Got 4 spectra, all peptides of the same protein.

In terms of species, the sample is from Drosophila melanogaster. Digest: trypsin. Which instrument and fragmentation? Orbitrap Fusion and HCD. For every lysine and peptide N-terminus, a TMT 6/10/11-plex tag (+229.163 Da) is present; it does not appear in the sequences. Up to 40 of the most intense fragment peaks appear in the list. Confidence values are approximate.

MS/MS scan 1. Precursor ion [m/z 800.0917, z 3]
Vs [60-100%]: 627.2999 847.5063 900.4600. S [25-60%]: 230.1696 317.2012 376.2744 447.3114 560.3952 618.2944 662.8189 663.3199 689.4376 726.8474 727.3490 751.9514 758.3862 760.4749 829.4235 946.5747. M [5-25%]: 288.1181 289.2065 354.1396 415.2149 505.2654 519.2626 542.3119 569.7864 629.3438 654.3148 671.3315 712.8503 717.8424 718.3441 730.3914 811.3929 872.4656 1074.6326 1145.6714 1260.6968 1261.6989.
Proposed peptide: SPQSEAAHTDAQVSAELAK - firm
Peak annotations: whole tag 230.1696; SEA internal 288.1181; a1 289.2065; b1 317.2012; HTD internal 354.1396; y1 376.2744; y2 447.3114; b8++ 519.2626; b3 542.3119; y3 560.3952; b9++ 569.7864; b10-H2O++ 618.2944; b10++ 627.2999; b4 629.3438; b11++ 662.8189; b11++ 13C 663.3199; y4 689.4376; b12-H2O++ 717.8424; b12-H2O++ 13C 718.3441; b12++ 726.8474; b12++ 13C 727.3490; a5 730.3914; b5 758.3862; y5 760.4749; b6 829.4235; y6 847.5063; a7 872.4656; b7 900.4600; y7 946.5747; y8 1074.6326; y9 1145.6714; y10 1260.6968; y10 13C 1261.6989

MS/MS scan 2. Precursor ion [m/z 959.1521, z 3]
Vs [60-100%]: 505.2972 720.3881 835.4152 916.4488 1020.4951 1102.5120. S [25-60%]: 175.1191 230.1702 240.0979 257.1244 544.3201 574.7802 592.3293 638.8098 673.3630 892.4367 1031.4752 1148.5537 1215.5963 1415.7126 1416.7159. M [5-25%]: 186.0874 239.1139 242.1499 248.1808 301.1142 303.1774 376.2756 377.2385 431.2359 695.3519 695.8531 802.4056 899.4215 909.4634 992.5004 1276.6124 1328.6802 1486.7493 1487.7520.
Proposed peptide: FQSQDGQQQLASLLADNEELQQR - firm
Peak annotations: y1 175.1191; GQ internal 186.0874; whole tag 230.1702; QL internal 242.1499; QQ internal 257.1244; QDG internal 301.1142; y2 303.1774; b1 377.2385; y3 431.2359; b2 505.2972; y4 544.3201; b3 592.3293; y5 673.3630; b4 720.3881; y6 802.4056; b5 835.4152; b6 892.4367; y7-NH3 899.4215; y7 916.4488; y17++ 992.5004; b7 1020.4951; y8 1031.4752; y9 1102.5120; b8 1148.5537; y10 1215.5963; b9 1276.6124; y11 1328.6802; y12 1415.7126; y12 13C 1416.7159; y13 1486.7493; y13 13C 1487.7520

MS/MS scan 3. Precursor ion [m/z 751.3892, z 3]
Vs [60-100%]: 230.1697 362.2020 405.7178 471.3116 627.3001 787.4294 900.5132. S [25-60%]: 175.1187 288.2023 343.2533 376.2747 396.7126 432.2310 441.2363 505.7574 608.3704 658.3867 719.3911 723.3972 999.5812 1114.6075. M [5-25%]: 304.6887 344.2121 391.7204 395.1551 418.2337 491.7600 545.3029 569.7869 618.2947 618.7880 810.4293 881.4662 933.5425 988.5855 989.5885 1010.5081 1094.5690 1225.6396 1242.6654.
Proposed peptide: LQHDSAEQDVLELQELR - good
Peak annotations: y1 175.1187; whole tag 230.1697; y2 288.2023; b3++ 304.6887; b1 343.2533; b4++ 362.2020; b5-H2O++ 396.7126; b5++ 405.7178; b6-H2O++ 432.2310; b6++ 441.2363; b2 471.3116; b7++ 505.7574; y4 545.3029; b8++ 569.7869; b3 608.3704; b9-H2O++ 618.2947; b9-NH3++ 618.7880; b9++ 627.3001; y5 658.3867; b4 723.3972; y6 787.4294; b5 810.4293; b6 881.4662; y7 900.5132; y8 999.5812; b7 1010.5081; y9 1114.6075; y10-NH3 1225.6396; y10 1242.6654

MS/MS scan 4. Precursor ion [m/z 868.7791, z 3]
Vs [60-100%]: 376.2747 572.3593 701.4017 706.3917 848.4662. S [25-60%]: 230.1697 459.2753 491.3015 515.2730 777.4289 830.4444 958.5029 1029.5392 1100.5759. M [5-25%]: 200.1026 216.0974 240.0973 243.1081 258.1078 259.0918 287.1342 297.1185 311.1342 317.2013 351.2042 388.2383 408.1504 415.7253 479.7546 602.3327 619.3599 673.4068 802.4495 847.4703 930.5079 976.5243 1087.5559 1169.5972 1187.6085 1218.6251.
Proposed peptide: SAALEEQAASQANQQAASQDK - firm
Peak annotations: QA internal 200.1026; SQ internal 216.0974; whole tag 230.1697; EQ-H2O internal 240.0973; NQ internal 243.1081; EQ internal 258.1078; EE internal 259.0918; ASQ internal 287.1342; b1 317.2013; y1 376.2747; b2 388.2383; b3 459.2753; y2 491.3015; b4 572.3593; y3-NH3 602.3327; y3 619.3599; a5 673.4068; b5 701.4017; y4 706.3917; y5 777.4289; a6 802.4495; b6 830.4444; y6 848.4662; a7 930.5079; b7 958.5029; y7 976.5243; b8 1029.5392; y8-NH3 1087.5559; b9 1100.5759; b10-H2O 1169.5972; b10 1187.6085; y9 1218.6251

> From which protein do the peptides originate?
Protein lava lamp (lva, Q8MSS1).